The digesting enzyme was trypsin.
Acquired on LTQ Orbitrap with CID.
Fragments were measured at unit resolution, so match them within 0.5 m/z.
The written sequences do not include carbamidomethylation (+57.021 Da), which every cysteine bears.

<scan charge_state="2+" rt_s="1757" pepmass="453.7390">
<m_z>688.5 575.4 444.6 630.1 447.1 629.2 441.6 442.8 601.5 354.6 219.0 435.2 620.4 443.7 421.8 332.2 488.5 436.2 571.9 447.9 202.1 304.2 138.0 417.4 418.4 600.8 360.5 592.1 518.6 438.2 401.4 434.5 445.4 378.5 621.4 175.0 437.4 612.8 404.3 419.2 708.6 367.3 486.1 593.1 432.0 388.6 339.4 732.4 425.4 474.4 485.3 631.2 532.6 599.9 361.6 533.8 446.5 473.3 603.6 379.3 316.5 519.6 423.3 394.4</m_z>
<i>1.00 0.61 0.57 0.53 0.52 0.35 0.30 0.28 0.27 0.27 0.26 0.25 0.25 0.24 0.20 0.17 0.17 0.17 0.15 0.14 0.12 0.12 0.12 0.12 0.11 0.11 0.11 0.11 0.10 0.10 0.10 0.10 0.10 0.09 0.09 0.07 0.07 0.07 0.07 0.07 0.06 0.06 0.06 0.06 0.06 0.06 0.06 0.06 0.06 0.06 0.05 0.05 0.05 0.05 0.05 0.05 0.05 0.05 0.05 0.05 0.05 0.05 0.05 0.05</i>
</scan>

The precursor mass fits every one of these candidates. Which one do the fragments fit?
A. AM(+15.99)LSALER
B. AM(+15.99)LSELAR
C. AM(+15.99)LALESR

A

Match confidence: 0.99
Ions assigned: {"y6": 688.5, "y5": 575.4, "precursor-H2O^2": 444.6, "b2": 219.0, "b3": 332.2, "y4": 488.5, "y2 or a3": 304.2, "y3": 417.4, "b4": 419.2, "b7": 732.4}